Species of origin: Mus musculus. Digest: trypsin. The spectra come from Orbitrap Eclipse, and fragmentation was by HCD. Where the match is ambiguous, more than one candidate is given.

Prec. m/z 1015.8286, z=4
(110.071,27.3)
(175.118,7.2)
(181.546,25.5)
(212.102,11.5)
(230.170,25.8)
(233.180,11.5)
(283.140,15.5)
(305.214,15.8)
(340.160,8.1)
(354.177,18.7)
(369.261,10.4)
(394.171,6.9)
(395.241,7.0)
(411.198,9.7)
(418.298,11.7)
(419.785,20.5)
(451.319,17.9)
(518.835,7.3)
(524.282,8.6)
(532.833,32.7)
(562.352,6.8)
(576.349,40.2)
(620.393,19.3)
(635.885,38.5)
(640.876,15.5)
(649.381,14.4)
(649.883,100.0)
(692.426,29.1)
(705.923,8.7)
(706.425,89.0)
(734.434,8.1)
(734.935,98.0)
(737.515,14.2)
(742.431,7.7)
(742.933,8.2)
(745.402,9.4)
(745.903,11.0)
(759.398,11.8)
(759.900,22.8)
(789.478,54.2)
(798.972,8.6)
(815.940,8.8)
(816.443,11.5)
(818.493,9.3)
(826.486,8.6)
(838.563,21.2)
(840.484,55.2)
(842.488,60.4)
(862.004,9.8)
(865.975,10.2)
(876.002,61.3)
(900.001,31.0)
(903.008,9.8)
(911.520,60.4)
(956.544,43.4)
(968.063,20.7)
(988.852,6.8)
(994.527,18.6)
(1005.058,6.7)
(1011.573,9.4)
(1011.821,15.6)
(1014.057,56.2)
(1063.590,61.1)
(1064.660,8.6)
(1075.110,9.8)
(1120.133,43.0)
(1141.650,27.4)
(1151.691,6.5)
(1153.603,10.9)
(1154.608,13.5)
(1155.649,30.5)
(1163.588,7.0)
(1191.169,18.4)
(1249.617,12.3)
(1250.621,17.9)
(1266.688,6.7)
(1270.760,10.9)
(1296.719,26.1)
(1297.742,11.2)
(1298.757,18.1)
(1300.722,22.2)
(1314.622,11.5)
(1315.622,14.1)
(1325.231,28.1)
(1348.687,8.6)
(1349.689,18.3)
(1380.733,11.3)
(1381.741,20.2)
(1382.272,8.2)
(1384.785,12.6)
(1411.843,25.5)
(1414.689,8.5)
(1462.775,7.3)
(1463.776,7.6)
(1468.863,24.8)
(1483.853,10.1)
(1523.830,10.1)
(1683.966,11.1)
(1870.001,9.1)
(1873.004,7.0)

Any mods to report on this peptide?
Yes, this peptide has a TMTpro tag on the N-terminus, a TMTpro tag on K1 and a TMTpro tag on K31.

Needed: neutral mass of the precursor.
M = (m/z − 1.00728) × 4 = 4059.285 Da.

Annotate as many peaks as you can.
212.102 = internal-PN, 283.140 = internal-PNA, 305.214 = cleaved tag, 340.160 = internal-GPNA, 354.177 = internal-PNAA, 369.261 = b1^2, 395.241 = y5^2, 419.785 = b2^2, 451.319 = y1, 532.833 = b4^2, 576.349 = b5^2, 640.876 = b6-18^2, 649.381 = y10^2, 649.883 = b6^2, 692.426 = y4, 706.425 = b7^2, 734.935 = b8^2, 737.515 = b1, 742.431 = y12^2, 742.933 = y12^2 13C, 789.478 = y5, 798.972 = y13^2, 838.563 = b2, 840.484 = b10^2, 842.488 = y14^2, 876.002 = b11^2, 900.001 = y15^2, 903.008 = b12-17^2, 911.520 = b12^2, 956.544 = y16^2, 968.063 = b13^2, 1005.058 = y17-18^2, 1011.573 = precursor-17^4, 1011.821 = precursor-17^4 13C, 1014.057 = y17^2, 1063.590 = y18^2, 1064.660 = b4, 1075.110 = b15^2, 1120.133 = y19^2, 1141.650 = y9, 1151.691 = b5, 1155.649 = y20^2, 1191.169 = y21^2, 1270.760 = a6, 1296.719 = y23^2, 1297.742 = y10, 1298.757 = b6, 1325.231 = y24^2, 1382.272 = b21^2, 1384.785 = y11, 1411.843 = b7, 1468.863 = b8, 1483.853 = y12, 1683.966 = y14

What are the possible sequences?
(+304.21)-K(+304.21)TPESFLGPNAALVDLDSLVSRPGPTPPGSK(+304.21) [0.99]

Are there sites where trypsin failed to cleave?
1 skipped, after K1.

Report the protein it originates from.
Epsin-1 (Epn1, Q80VP1), residues 468 to 498.

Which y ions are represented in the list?
y1, y4, y5, y9, y10, y11, y12, y13, y14, y15, y16, y17, y18, y19, y20, y21, y23 and y24.

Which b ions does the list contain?
b1, b2, b4, b5, b6, b7, b8, b10, b11, b12, b13, b15 and b21.